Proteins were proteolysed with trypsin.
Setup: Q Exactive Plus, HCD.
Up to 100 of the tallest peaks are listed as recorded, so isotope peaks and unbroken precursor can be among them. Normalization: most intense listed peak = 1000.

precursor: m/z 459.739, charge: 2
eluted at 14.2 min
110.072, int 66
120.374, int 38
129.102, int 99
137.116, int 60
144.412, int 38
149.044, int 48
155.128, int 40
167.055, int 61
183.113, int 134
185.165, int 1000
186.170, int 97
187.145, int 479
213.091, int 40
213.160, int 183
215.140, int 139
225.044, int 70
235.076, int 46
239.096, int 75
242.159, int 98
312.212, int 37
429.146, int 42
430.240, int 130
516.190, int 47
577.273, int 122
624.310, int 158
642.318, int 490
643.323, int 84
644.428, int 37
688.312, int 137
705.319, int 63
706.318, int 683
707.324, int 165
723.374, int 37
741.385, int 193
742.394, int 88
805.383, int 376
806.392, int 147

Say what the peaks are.
155.128 y1, 242.159 y2, 430.240 y4, 577.273 y5, 706.318 y6, 805.383 y7, 213.160 b2, 137.116 y1-H2O, 642.318 y6-CH4SO, 688.312 y6-H2O, 741.385 y7-CH4SO, 185.165 a2, 235.076 int. M[Oxidation]S, 186.170 a2 13C, 643.323 y6-CH4SO 13C, 707.324 y6 13C, 742.394 y7-CH4SO 13C, 806.392 y7 13C

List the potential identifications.
IVEM[Oxidation]STSK[Label:13C(6)15N(2)]
Assignment confidence: 99%
Close rivals: n/a